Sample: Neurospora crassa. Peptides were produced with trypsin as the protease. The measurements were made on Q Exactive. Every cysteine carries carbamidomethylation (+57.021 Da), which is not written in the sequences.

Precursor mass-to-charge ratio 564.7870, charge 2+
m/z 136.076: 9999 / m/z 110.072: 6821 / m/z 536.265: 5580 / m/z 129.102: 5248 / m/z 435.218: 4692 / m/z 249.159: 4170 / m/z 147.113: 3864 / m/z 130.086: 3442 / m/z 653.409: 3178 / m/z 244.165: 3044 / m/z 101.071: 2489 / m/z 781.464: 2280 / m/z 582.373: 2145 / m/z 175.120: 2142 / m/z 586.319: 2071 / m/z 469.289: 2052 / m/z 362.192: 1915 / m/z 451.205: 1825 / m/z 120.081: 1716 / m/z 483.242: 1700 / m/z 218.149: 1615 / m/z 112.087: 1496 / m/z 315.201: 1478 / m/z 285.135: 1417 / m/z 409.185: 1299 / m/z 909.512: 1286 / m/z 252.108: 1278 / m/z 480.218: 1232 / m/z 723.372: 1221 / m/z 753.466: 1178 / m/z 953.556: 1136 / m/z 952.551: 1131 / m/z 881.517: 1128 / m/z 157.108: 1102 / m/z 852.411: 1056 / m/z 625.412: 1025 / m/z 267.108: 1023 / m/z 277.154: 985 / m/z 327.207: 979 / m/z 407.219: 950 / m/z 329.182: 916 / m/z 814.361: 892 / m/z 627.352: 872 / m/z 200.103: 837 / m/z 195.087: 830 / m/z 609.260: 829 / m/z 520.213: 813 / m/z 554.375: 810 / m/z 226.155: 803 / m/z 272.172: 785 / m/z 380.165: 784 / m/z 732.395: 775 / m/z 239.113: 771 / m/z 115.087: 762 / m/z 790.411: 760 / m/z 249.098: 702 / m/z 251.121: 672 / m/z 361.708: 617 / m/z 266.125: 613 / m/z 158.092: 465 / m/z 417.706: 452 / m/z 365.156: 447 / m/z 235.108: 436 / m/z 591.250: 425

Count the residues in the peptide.
Its length is 10 residues.

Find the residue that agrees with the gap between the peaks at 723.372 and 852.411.
Taking the difference yields 129.039, in agreement with glutamate (E), residue mass 129.043.

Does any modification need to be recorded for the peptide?
No, nothing to report.

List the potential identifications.
YLEHGVDAPK, 99%

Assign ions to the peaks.
m/z 147.11: y1 +K
m/z 244.17: y2 +P
m/z 315.20: y3 +A
m/z 586.32: y6 +GVD
m/z 723.37: y7 +H
m/z 362.19: y7^2+
m/z 852.41: y8 +E
m/z 277.15: b2 +YL
m/z 814.36: b7
m/z 129.10: y1-18
m/z 130.09: y1-17
m/z 226.16: y2-18
m/z 417.71: y8-18^2+
m/z 249.16: a2
m/z 409.19: internal HGVD
m/z 110.07: imm(H)
m/z 136.08: imm(Y)

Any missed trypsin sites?
Missed sites: 0.

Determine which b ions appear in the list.
b2 and b7.

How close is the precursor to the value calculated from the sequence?
m/z (calc) = 564.7878; error = -1.5 ppm.